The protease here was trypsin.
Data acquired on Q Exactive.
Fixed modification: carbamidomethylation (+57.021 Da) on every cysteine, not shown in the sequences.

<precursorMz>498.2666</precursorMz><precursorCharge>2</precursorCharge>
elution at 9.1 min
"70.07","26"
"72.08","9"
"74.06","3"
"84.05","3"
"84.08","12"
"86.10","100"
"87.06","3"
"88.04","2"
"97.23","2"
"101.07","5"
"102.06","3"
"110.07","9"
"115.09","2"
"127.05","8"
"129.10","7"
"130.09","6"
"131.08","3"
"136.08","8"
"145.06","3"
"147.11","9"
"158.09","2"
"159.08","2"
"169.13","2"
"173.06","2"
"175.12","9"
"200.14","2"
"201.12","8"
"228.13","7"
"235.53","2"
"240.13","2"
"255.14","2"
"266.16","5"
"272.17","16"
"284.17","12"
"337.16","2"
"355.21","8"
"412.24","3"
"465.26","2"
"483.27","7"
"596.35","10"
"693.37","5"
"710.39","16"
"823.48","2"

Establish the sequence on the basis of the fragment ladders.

Given a precursor m/z of 498.2666 and a charge of 2+, the neutral mass equals 994.519 Da.

The y-ion series, read from the C-terminus, with a start of 19.018 (water plus a proton):
y1 147.11: +128.09 = K
y2 284.17: +137.06 = H
y3 355.21: +71.04 = A
y4 483.27: +128.06 = Q
y5 596.35: +113.08 = L/I
y6 710.39: +114.04 = N
y7 823.48: +113.09 = L/I
Gap from the last y ion to MH+: 172.05 = possibly D + G (order not shown)

Together the steps give [172.05]LNLQAHK, with each open stretch written as its mass. Each L may be isoleucine.

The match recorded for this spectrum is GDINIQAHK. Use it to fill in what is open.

172.05 = GD (calculated 172.048)
Whole peptide: calculated 994.520 Da, measured 994.519.

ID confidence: high, 99%
Assignments: {"y1": 147.11, "y2": 284.17, "y3": 355.21, "y4": 483.27, "y5": 596.35, "y6": 710.39, "y7": 823.48, "y7++": 412.24, "b2": 173.06, "y1-H2O": 129.10, "y1-NH3": 130.09, "y2-H2O": 266.16, "y6-NH3": 693.37, "a2": 145.06, "IN-CO internal": 200.14, "IN internal": 228.13, "QAH internal": 337.16, "imm(Q-NH3)": 84.05, "imm(K-NH3)": 84.08, "imm(L/I)": 86.10, "imm(N)": 87.06, "imm(D)": 88.04, "imm(Q)": 101.07, "imm(H)": 110.07}